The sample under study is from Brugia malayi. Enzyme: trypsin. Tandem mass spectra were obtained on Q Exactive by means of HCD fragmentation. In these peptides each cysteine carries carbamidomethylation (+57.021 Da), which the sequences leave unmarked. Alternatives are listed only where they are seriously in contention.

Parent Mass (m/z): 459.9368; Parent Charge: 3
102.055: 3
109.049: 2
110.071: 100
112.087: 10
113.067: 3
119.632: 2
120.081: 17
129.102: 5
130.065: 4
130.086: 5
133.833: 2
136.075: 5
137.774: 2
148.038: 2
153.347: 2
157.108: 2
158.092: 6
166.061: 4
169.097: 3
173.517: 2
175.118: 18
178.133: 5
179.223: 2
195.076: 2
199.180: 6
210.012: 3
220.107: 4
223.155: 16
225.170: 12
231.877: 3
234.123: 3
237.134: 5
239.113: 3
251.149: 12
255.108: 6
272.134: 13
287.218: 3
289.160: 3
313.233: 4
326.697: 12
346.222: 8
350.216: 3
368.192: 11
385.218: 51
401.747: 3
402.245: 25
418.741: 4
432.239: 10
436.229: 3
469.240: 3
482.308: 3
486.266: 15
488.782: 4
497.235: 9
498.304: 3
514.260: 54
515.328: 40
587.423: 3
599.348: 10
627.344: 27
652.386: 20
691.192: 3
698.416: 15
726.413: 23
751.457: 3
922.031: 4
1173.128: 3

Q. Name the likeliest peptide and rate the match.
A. RLDEIVHLLNR 0.99

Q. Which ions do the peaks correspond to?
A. {"E immonium": 102.06, "H immonium": 110.07, "R-NH3 immonium": 112.09, "y1-H2O": 157.11, "y1-NH3": 158.09, "y1": 175.12, "HL-CO internal": 223.16, "VH internal": 237.13, "HL internal": 251.15, "y2-NH3": 272.13, "y2": 289.16, "y5++": 326.70, "IVH internal": 350.22, "b3-NH3": 368.19, "b3": 385.22, "y3": 402.25, "b7++": 432.24, "a4": 486.27, "b8++": 488.78, "b4-NH3": 497.24, "y4-NH3": 498.30, "b4": 514.26, "y4": 515.33, "a5": 599.35, "b5": 627.34, "y5": 652.39, "a6": 698.42, "b6": 726.41, "y6": 751.46}

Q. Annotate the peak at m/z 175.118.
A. Peak at m/z 175.118, assigned y1: the last residue (R), charge 1+.

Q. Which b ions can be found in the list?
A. b3, b4, b5, b6, b7 and b8.

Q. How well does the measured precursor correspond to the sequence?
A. -0.2 ppm, based on a calculated m/z of 459.9369.

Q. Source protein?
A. Carboxypeptidase Q (Bm9816, A0A1U7F0Y6), residues 372 to 382; number of other genes with the same peptide: 1.